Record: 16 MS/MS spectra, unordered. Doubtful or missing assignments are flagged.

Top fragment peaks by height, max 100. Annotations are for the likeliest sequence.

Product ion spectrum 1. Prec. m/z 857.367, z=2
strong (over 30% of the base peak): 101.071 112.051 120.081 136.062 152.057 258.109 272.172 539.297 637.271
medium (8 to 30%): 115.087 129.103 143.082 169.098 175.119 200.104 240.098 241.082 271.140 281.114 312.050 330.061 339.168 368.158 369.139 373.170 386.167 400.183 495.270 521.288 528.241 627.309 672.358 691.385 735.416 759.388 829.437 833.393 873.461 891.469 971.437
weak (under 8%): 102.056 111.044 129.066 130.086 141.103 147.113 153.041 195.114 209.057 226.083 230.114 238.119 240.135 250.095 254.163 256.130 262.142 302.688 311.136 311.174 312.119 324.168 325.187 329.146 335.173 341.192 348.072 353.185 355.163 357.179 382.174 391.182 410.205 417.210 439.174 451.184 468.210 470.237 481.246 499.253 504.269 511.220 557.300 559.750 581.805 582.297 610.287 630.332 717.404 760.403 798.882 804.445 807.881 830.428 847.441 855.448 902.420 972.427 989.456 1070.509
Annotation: 101.071: immonium Q, 102.056: immonium E, 115.087: a2, 143.082: b2, 175.119: y1, 254.163: y2-H2O, 271.140: b3, 272.172: y2, 311.136: internal AQE-H2O, 329.146: internal AQE, 339.168: internal EQV-H2O, 341.192: y3-H3PO4, 357.179: internal EQV, 368.158: internal QEQ-H2O, 382.174: b4-H2O, 386.167: internal QEQ, 400.183: b4, 439.174: y3, 511.220: b5-NH3, 528.241: b5, 539.297: y5-H3PO4, 610.287: b6-NH3, 627.309: b6, 637.271: y5, 735.416: y7-H3PO4, 833.393: y7, 902.420: y8-H3PO4
Top hit: AAQEQVSS(ph)PVPTS(ph)PR
Estimated confidence: 80%
Other contenders: AAQEQVS(ph)SPVPTS(ph)PR - 20%
Taxon: Neurospora crassa

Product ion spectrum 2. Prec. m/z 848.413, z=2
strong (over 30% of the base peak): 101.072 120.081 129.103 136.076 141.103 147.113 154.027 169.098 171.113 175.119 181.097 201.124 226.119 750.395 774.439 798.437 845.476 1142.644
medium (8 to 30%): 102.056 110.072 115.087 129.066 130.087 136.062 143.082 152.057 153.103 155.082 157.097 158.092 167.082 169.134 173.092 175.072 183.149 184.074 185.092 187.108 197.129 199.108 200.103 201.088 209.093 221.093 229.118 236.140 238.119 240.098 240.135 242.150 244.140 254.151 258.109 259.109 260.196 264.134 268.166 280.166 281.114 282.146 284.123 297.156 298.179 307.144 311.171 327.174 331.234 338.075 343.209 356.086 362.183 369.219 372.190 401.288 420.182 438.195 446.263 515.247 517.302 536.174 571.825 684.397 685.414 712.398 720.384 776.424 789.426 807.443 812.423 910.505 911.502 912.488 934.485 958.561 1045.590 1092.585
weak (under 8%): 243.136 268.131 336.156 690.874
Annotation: 129.103: y1-H2O, 130.087: y1-NH3, 147.113: y1, 175.072: b2, 242.150: internal IAG, 258.109: b3-H3PO4, 260.196: y2, 280.166: internal PSI-H2O, 298.179: internal PSI, 331.234: y3, 338.075: b3-H2O, 356.086: b3, 446.263: y4, 517.302: y5, 536.174: b5-H2O, 571.825: y12(2+), 712.398: y15-H3PO4(2+), 774.439: y8, 845.476: y9, 958.561: y10, 1045.590: y11, 1142.644: y12
Top hit: SST(ph)PTPSIAGSLADALK
Estimated confidence: 95%
Other contenders: none close
Mods: phosphorylation on T3
Taxon: Neurospora crassa

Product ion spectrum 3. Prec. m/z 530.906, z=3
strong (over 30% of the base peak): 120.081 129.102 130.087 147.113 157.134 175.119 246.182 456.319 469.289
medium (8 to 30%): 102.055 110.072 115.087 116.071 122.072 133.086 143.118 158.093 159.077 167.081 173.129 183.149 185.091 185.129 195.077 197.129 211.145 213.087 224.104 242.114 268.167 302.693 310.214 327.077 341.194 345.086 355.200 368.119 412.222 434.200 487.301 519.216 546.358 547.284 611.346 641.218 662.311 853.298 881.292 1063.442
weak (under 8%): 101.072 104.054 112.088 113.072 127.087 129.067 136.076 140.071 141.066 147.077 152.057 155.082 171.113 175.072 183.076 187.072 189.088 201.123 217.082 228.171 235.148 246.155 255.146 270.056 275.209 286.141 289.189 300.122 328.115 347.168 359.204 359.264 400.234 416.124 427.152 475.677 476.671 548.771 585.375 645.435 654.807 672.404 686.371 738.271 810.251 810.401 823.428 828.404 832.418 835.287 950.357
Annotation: 102.055: immonium E, 110.072: immonium H, 129.102: y1-H2O, 130.087: y1-NH3, 147.113: y1, 157.134: a2, 185.129: b2, 228.171: y2-H2O, 246.182: y2, 268.167: b3-H3PO4, 310.214: internal PIV, 328.115: internal DDP, 359.264: y3, 368.119: internal HDD, 412.222: y7(2+), 456.319: y4, 519.216: b10-H3PO4(2+), 548.771: y10(2+), 654.807: y12-H3PO4(2+), 686.371: y6, 823.428: y7
Top hit: ALT(ph)ESGEHDDPIVK
Estimated confidence: 90%
Other contenders: ALTES(ph)GEHDDPIVK - 10%
Mods: phosphorylation on T3
Taxon: Neurospora crassa

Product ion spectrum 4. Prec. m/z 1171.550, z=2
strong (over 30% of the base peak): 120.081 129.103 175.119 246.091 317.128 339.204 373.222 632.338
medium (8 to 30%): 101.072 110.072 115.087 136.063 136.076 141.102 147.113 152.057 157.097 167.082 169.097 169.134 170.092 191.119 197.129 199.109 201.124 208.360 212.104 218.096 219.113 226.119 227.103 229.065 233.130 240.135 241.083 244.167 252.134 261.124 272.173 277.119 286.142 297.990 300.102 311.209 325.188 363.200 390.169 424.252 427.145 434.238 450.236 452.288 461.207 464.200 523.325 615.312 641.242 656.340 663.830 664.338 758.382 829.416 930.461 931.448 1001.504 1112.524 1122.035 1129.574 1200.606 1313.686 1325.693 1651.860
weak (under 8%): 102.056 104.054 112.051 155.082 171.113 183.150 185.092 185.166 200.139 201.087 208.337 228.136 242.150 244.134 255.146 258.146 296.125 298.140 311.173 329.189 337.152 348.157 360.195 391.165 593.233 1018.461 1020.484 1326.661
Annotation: 101.072: immonium Q, 102.056: immonium E, 104.054: immonium M, 120.081: immonium F, 175.119: y1, 218.096: a2, 226.119: internal PAG, 229.065: b2-NH3, 242.150: internal AGL, 246.091: b2, 298.140: internal EPA, 300.102: b3-NH3, 317.128: b3, 339.204: internal PAGL, 348.157: internal AFE, 363.200: y3, 434.238: y4, 452.288: internal PAGLI, 464.200: b4, 523.325: internal PAGLIA, 593.233: b5, 615.312: y6-NH3, 632.338: y6, 758.382: y8-H3PO4, 829.416: y9-H3PO4, 930.461: y10-H3PO4, 931.448: b9, 1001.504: y11-H3PO4, 1129.574: y12-H3PO4, 1200.606: y13-H3PO4, 1313.686: y14-H3PO4, 1651.860: y18-H3PO4
Top hit: NMAFEPAGLIAQATAGS(ph)PTASTR
Estimated confidence: 99%
Other contenders: none close
Mods: phosphorylation on S17
Taxon: Neurospora crassa

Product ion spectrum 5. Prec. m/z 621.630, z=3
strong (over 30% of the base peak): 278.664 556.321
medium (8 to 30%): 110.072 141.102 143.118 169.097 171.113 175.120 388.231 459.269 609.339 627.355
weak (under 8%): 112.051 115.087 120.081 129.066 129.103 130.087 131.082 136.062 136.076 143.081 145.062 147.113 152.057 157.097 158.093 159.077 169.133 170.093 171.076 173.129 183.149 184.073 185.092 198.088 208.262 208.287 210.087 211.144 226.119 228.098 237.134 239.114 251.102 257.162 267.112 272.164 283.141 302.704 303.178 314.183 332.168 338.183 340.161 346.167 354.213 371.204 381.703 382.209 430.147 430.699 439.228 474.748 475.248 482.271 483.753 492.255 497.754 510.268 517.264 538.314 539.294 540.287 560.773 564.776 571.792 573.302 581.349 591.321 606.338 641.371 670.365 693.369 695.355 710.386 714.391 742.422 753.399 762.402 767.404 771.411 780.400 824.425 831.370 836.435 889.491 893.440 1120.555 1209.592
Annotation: 110.072: immonium H, 129.066: internal AG, 129.103: internal GV-CO, 131.082: internal TG-CO, 141.102: internal AP-CO, 143.118: a2, 145.062: internal GS, 157.097: internal GV, 158.093: y1-NH3, 159.077: internal TG, 169.097: internal AP, 171.113: b2, 175.120: y1, 226.119: internal PAG, 237.134: internal HV, 239.114: internal TH, 257.162: y2-NH3, 272.164: b3, 278.664: y6(2+), 283.141: internal PAGG, 314.183: y7(2+), 338.183: internal THV, 340.161: internal TTH, 371.204: y4-NH3, 382.209: internal PAGGV, 388.231: y4, 439.228: internal TTHV, 459.269: y5, 482.271: a5, 492.255: b5-H2O, 497.754: b11-H3PO4(2+), 510.268: b5, 539.294: y6-NH3, 556.321: y6, 591.321: b6-H2O, 609.339: b6, 627.355: y7, 710.386: b7, 714.391: y8, 753.399: y9-H2O, 767.404: b8, 771.411: y9, 824.425: b9, 893.440: b10-H3PO4, 1209.592: b14-H3PO4
Top hit: GLTTHVTGGS(ph)TGSAPAGGVR
Estimated confidence: 75%
Other contenders: GLTTHVTGGST(ph)GSAPAGGVR - 20%
Taxon: Neurospora crassa

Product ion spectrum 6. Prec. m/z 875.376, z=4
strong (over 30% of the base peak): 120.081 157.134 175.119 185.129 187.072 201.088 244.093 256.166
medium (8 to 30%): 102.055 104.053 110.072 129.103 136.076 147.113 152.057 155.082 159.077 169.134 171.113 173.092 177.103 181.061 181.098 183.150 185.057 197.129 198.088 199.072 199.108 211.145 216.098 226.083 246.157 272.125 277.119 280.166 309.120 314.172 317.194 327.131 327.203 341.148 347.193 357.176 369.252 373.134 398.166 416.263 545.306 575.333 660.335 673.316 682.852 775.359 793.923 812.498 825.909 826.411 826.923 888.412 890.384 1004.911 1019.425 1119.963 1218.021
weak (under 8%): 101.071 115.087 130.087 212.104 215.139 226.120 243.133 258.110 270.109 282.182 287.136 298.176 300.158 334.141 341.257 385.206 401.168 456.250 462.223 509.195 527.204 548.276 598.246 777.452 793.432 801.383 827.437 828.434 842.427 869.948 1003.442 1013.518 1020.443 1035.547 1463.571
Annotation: 101.071: immonium Q, 102.055: immonium E, 110.072: immonium H, 129.103: y1-H2O, 130.087: y1-NH3, 147.113: y1, 157.134: a2, 185.129: b2, 198.088: internal SGA-H2O, 216.098: internal SGA, 226.120: internal GAP, 256.166: b3, 272.125: internal AEA, 280.166: internal PVT-H2O, 298.176: internal PVT, 314.172: internal LAE, 327.131: internal PND, 341.257: a4, 347.193: y3, 369.252: b4, 398.166: internal APND, 401.168: internal AEAE, 462.223: y4, 598.246: y17(3+), 673.316: y6, 801.383: y8, 888.412: y9, 1003.442: y10, 1004.911: y19(2+), 1119.963: y21(2+), 1218.021: y23(2+)
Top hit: ALALAEAES(ph)QPVTESEAAHDEHEDSGAPNDAEK
Estimated confidence: 90%
Other contenders: none close
Mods: phosphorylation on S9
Taxon: Neurospora crassa

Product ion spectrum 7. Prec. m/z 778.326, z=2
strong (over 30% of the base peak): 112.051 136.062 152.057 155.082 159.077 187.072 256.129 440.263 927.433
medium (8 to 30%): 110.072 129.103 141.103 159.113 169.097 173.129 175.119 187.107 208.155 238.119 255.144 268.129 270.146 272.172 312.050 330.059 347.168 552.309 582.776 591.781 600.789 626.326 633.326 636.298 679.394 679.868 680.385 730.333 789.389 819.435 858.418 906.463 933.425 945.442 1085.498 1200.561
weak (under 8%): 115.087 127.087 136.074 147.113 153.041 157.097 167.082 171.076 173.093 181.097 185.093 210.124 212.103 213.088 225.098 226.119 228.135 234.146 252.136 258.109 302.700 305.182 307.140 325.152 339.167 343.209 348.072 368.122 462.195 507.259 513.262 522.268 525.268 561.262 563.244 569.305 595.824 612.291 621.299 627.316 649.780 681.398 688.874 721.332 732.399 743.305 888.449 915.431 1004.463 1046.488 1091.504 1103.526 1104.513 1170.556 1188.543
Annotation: 136.074: immonium Y, 159.077: a2, 175.119: y1, 187.072: b2, 226.119: internal APG, 238.119: internal PGT-H2O, 255.144: y2-NH3, 256.129: internal PGT, 258.109: b3, 272.172: y2, 343.209: y3, 440.263: y4, 569.305: y5, 600.789: y12-H3PO4(2+), 626.326: y6, 649.780: y12(2+), 789.389: y7, 858.418: y8-H3PO4, 945.442: y9-H3PO4, 1046.488: y10-H3PO4, 1200.561: y12-H3PO4
Top hit: DAAPGTSS(ph)YGEPAPR
Estimated confidence: 85%
Other contenders: DAAPGTS(ph)SYGEPAPR - 10%
Mods: phosphorylation on S8
Taxon: Neurospora crassa

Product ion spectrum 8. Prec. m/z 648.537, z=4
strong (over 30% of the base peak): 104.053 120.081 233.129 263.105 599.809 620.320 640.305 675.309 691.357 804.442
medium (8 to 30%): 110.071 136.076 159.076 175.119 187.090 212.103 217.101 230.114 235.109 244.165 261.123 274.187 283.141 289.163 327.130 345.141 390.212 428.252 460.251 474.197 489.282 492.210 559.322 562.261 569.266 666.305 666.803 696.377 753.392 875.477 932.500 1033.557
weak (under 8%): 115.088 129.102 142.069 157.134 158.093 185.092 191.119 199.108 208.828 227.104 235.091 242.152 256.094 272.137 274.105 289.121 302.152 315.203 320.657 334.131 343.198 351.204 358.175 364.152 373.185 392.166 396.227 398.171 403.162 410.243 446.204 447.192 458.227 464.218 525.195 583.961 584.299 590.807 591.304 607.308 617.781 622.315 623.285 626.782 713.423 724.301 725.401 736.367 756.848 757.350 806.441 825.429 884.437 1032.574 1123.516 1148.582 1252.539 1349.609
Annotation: 104.053: immonium M, 110.071: immonium H, 136.076: immonium Y, 158.093: y1-NH3, 175.119: y1, 274.187: y2, 283.141: internal PNA, 320.657: b6(2+), 327.130: internal NDP, 358.175: b3, 392.166: internal MPY, 396.227: internal PNAI, 398.171: internal DPNA, 460.251: y4, 559.322: y5, 562.261: y10-H3PO4(2+), 569.266: b5, 623.285: b6-NH3, 626.782: y11-H3PO4(2+), 640.305: b6, 675.309: y12-H3PO4(2+), 696.377: y6, 724.301: y12(2+), 725.401: a7, 736.367: b7-NH3, 753.392: b7, 756.848: y13-H3PO4(2+), 757.350: y13-H3PO4(2+)+i, 825.429: y7, 884.437: b8, 1123.516: y10-H3PO4, 1252.539: y11-H3PO4, 1349.609: y12-H3PO4
Top hit: KNDPNAIMPYPES(ph)NDEHVGEVR
Estimated confidence: 99%
Other contenders: none close
Mods: phosphorylation on S13
Taxon: Neurospora crassa

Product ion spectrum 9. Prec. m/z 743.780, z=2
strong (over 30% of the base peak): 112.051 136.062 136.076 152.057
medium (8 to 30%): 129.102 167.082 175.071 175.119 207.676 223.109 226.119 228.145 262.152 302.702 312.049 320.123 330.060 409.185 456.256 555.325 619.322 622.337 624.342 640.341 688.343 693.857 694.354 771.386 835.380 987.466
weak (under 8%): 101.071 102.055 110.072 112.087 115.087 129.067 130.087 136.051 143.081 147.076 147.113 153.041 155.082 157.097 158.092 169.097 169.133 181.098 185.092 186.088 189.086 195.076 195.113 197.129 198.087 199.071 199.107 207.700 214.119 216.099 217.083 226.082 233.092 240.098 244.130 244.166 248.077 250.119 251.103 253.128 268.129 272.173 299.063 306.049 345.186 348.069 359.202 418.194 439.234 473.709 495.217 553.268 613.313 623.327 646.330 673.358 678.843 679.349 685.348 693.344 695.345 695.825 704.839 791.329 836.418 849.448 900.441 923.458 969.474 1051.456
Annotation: 102.055: immonium E, 112.087: immonium R-NH3, 136.076: immonium Y, 147.076: a2, 158.092: y1-NH3, 175.071: b2, 175.119: y1, 262.152: y2, 320.123: b3-H2O, 345.186: y3-CH4SO, 409.185: y3, 418.194: y7-H3PO4(2+), 555.325: y5-CH4SO, 619.322: y5, 688.343: y6-H3PO4, 835.380: y7-H3PO4, 1051.456: y9-H3PO4
Top hit: SSYSEM(ox)S(ph)PLM(ox)SR
Estimated confidence: 98%
Other contenders: none close
Mods: oxidation on M6, phosphorylation on S7 and oxidation on M10
Taxon: Neurospora crassa

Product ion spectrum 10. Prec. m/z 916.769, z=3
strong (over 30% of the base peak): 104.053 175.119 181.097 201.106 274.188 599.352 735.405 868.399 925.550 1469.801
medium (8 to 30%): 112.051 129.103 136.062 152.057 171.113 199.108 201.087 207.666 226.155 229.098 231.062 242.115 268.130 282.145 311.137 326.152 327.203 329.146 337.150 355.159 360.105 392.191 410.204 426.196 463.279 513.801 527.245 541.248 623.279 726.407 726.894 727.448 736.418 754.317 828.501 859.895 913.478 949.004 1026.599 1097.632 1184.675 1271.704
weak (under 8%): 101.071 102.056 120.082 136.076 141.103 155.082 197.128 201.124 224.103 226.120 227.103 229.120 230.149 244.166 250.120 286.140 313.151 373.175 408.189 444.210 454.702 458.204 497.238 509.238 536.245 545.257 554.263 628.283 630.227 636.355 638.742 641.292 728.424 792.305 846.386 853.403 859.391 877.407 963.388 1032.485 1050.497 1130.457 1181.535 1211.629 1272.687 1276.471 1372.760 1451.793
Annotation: 101.071: immonium Q, 102.056: immonium E, 104.053: immonium M, 155.082: internal PG, 171.113: internal PT-CO, 175.119: y1, 181.097: internal PT-H2O, 197.128: internal VP, 199.108: internal PT, 201.106: a2, 201.124: internal VE-CO, 224.103: internal PGS-H2O, 226.155: internal KP, 229.098: b2, 229.120: internal VE, 230.149: internal TK, 242.115: internal PGS, 268.130: internal PTS-H2O, 274.188: y2, 282.145: internal PPS, 286.140: internal PTS, 313.151: internal PSQ, 326.152: b3, 327.203: internal PTK, 329.146: internal PGSS, 373.175: internal PTSS, 410.204: internal PPSQ, 444.210: internal PTSSA, 463.279: y8(2+), 497.238: internal PPSQS, 513.801: y9(2+), 541.248: b5, 545.257: internal PTSSAT, 554.263: internal PPSQSG, 599.352: y5, 628.283: b6, 636.355: y12(2+), 726.407: y14-H2O(2+), 726.894: y14-NH3(2+), 727.448: y6, 735.405: y14(2+), 754.317: b8-H3PO4, 828.501: y7, 925.550: y8, 949.004: y19(2+), 1026.599: y9, 1097.632: y10, 1181.535: b13-H3PO4, 1184.675: y11, 1211.629: y25-H3PO4(2+), 1271.704: y12, 1372.760: y13, 1451.793: y14-H2O, 1469.801: y14
Top hit: MPPSQSGS(ph)PGSSVPTSSATPTKPVEVR
Estimated confidence: 85%
Other contenders: MPPSQS(ph)GSPGSSVPTSSATPTKPVEVR - 10%
Mods: phosphorylation on S8
Taxon: Neurospora crassa

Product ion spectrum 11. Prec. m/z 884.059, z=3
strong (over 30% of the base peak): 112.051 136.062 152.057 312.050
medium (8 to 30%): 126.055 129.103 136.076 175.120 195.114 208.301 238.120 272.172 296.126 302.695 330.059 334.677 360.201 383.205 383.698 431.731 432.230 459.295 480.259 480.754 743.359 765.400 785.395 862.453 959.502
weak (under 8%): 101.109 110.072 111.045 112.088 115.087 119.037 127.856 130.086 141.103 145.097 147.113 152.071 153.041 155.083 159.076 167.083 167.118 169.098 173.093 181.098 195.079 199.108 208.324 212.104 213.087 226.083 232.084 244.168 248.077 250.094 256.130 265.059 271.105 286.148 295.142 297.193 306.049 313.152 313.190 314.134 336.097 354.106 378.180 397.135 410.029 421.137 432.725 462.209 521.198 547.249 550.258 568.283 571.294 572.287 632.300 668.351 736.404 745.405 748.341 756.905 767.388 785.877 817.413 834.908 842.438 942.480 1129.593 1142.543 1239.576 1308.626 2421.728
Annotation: 112.088: immonium R-NH3, 136.076: immonium Y, 145.097: a2, 155.083: b2-H2O, 173.093: b2, 175.120: y1, 256.130: b3-H3PO4, 286.148: y6(2+), 295.142: internal PNT-H2O, 313.152: internal PNT, 334.677: y7(2+), 336.097: b3-H2O, 354.106: b3, 360.201: y4, 383.205: y8(2+), 431.731: y9(2+), 432.230: y9(2+)+i, 480.259: y10(2+), 568.283: b6-H3PO4, 571.294: y6, 632.300: y13-NH3(2+), 668.351: y7, 765.400: y8, 862.453: y9, 942.480: y10-NH3, 959.502: y10
Top hit: TAT(ph)PNTPASTSNM(ox)ASYPPPPPNGAGR
Estimated confidence: 80%
Other contenders: T(ph)ATPNTPASTSNM(ox)ASYPPPPPNGAGR - 5%
Taxon: Neurospora crassa

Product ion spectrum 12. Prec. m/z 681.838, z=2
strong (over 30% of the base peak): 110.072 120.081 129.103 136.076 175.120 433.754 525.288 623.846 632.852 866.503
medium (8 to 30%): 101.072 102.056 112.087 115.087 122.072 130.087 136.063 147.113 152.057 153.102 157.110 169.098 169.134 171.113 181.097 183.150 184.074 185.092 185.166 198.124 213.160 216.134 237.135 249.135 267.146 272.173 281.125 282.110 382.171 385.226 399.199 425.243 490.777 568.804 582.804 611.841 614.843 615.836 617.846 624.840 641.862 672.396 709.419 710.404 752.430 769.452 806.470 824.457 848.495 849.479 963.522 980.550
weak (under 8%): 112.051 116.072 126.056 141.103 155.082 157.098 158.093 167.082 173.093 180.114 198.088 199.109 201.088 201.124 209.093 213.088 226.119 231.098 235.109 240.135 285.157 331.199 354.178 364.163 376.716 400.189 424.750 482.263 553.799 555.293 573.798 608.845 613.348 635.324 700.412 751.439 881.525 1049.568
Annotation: 112.087: immonium R-NH3, 120.081: immonium F, 157.110: y1-H2O, 158.093: y1-NH3, 175.120: y1, 198.124: b2-H2O, 199.109: b2-NH3, 216.134: b2, 272.173: y2, 285.157: b3-H3PO4, 376.716: y6-NH3(2+), 385.226: y6(2+), 399.199: b4-H3PO4, 425.243: y7-NH3(2+), 433.754: y7(2+), 482.263: y8-NH3(2+), 490.777: y8(2+), 525.288: y9-H3PO4(2+), 568.804: y10-H3PO4(2+), 632.852: precursor-H3PO4(2+), 672.396: y5, 752.430: y6-NH3, 769.452: y6, 849.479: y7-NH3, 866.503: y7, 963.522: y8-NH3, 980.550: y8, 1049.568: y9-H3PO4
Top hit: KSS(ph)NPPPFRPR
Estimated confidence: 99%
Other contenders: none close
Mods: phosphorylation on S3
Taxon: Neurospora crassa

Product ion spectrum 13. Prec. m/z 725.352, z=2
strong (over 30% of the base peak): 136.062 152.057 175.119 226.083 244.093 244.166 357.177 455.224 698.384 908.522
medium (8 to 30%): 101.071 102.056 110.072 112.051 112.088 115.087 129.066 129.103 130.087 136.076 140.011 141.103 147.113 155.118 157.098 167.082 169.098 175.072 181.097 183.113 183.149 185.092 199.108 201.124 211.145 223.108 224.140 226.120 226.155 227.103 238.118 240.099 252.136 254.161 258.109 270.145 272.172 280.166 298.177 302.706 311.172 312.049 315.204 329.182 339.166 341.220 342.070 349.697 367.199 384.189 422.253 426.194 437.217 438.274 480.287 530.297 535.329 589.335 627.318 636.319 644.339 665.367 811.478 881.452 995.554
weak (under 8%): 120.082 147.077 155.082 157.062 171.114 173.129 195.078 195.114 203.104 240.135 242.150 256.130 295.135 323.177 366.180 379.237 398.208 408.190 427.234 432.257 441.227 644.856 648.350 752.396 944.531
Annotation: 101.071: immonium Q, 129.103: y1-H2O, 130.087: y1-NH3, 147.077: a2, 147.113: y1, 157.062: b2-H2O, 175.072: b2, 226.155: y2-H2O, 238.118: internal PAS-H2O, 244.093: b3-H3PO4, 244.166: y2, 256.130: internal PAS, 298.177: y3-NH3, 315.204: y3, 342.070: b3, 349.697: y7(2+), 357.177: b4-H3PO4, 379.237: internal PLPA, 384.189: internal PASQ, 455.224: internal PASQA, 530.297: y5, 589.335: y12-H3PO4(2+), 698.384: y7, 908.522: y9, 995.554: y10
Top hit: SSS(ph)ISPLPASQAPK
Estimated confidence: 90%
Other contenders: none close
Mods: phosphorylation on S3
Taxon: Neurospora crassa

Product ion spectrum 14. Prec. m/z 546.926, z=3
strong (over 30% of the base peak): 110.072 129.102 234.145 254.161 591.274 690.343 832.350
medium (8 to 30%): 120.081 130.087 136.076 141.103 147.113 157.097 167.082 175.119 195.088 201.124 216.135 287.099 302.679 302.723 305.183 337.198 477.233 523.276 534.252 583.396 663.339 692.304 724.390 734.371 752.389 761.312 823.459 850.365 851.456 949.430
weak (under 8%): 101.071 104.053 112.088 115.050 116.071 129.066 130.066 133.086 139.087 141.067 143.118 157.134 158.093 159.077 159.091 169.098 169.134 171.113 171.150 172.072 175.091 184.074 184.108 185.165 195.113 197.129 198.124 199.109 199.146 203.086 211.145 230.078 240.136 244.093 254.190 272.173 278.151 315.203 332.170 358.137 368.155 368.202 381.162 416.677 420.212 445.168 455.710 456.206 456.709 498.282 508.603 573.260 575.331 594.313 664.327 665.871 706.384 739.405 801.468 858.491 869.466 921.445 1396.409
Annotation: 112.088: immonium R-NH3, 115.050: internal GG, 129.102: y1-H2O, 130.087: y1-NH3, 141.067: internal AS-H2O, 143.118: internal AV-CO, 147.113: y1, 157.097: internal VG, 159.077: internal AS, 159.091: immonium W, 171.113: internal AV, 171.150: internal VV-CO, 172.072: internal GGG, 199.146: internal VV, 216.135: y2-H2O, 230.078: internal GGD, 234.145: y2, 244.093: internal GDA, 254.161: b2, 287.099: internal GGGD, 305.183: y3, 337.198: b3-H3PO4, 381.162: b6-H2O(2+), 416.677: b7-H2O(2+), 420.212: y4, 477.233: y5, 523.276: b4-H3PO4, 534.252: y6, 573.260: y7-H2O, 591.274: y7, 594.313: b5-H3PO4, 690.343: y8, 752.389: b7-H3PO4, 761.312: b6-H2O, 832.350: b7-H2O, 850.365: b7, 851.456: b8-H3PO4, 949.430: b8
Top hit: RPT(ph)WASAVVGGGDASK
Estimated confidence: 99%
Other contenders: none close
Mods: phosphorylation on T3
Taxon: Neurospora crassa

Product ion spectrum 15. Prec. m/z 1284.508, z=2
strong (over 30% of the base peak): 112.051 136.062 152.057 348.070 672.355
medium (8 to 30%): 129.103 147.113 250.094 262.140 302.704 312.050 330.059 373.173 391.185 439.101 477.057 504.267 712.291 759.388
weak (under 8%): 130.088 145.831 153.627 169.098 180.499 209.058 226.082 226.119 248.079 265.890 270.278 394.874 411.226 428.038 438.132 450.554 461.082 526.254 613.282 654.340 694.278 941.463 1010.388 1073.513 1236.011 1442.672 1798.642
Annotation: 129.103: y1-H2O, 130.088: y1-NH3, 147.113: y1, 209.058: b2-NH3, 226.082: b2, 262.140: y2, 373.173: y3-H2O, 391.185: y3, 411.226: internal PAIE, 504.267: y4, 526.254: internal PAIED, 654.340: y6-H2O, 672.355: y6, 694.278: b7-H2O, 712.291: b7, 759.388: y7, 941.463: y9-NH3, 1010.388: b11-H3PO4, 1073.513: y10
Top hit: (pyro)-QNGGDKEGS(ph)GDENGSDQASPAIEDK
Estimated confidence: 50%
Other contenders: (pyro)-QNGGDKEGSGDENGS(ph)DQASPAIEDK - 40%
Taxon: Neurospora crassa

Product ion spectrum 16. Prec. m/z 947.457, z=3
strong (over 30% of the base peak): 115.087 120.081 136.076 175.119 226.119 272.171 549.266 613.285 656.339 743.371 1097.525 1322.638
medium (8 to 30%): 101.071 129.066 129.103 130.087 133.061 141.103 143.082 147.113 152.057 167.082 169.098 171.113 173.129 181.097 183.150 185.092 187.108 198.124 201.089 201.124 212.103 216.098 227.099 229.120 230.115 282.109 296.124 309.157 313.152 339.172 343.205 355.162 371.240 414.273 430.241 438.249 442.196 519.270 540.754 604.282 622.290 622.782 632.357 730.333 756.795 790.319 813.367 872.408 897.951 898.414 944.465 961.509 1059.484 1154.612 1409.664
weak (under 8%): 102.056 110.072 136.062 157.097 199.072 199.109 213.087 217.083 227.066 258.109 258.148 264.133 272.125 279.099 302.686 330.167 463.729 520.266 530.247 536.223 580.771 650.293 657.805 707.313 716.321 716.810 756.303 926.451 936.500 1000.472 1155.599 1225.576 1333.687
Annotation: 101.071: immonium Q, 102.056: immonium E, 141.103: internal AP-CO, 157.097: internal SP-CO, 167.082: internal SP-H2O, 169.098: internal AP, 171.113: internal AV, 175.119: y1, 185.092: internal SP, 187.108: internal VS, 198.124: internal PQ-CO, 199.072: internal DT-H2O, 201.124: internal ID-CO, 217.083: internal DT, 226.119: internal PQ, 229.120: internal ID, 230.115: internal QE-CO, 258.109: internal QE, 272.171: y2, 313.152: internal SPQ, 330.167: internal TID, 339.172: b3, 343.205: y3, 355.162: internal PQE, 430.241: y4, 442.196: internal PQES, 463.729: b8-H2O(2+), 519.270: b5-H3PO4, 530.247: b9(2+), 540.754: y10-NH3(2+), 549.266: y10(2+), 580.771: b10(2+), 604.282: y11-H2O(2+), 613.285: y11(2+), 622.290: b11-H2O(2+), 622.782: b11-NH3(2+), 632.357: b6-H3PO4, 656.339: y6, 657.805: b12-H2O(2+), 730.333: b6, 743.371: y7, 813.367: b7-H2O, 872.408: y8, 926.451: b8-H2O, 944.465: b8, 961.509: b9-H3PO4, 1000.472: y9, 1059.484: b9, 1097.525: y10, 1225.576: y11, 1322.638: y12, 1333.687: b13-H3PO4, 1409.664: y13
Top hit: (pyro)-QRAPT(ph)ITIDTTAVSPQPQESPESAPR
Estimated confidence: 98%
Other contenders: none close
Mods: cyclisation to pyroglutamate on the N-terminus and phosphorylation on T5
Taxon: Neurospora crassa

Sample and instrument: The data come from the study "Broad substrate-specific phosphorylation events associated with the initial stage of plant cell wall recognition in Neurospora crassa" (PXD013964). The sample analysed here came from Neurospora crassa. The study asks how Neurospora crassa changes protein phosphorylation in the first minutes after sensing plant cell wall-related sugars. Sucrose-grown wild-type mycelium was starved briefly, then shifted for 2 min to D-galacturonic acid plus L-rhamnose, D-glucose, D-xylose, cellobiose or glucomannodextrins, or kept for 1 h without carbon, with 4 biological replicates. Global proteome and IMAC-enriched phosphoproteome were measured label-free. Enzymatic digestion was performed using trypsin. The instrument in this experiment was Q Exactive.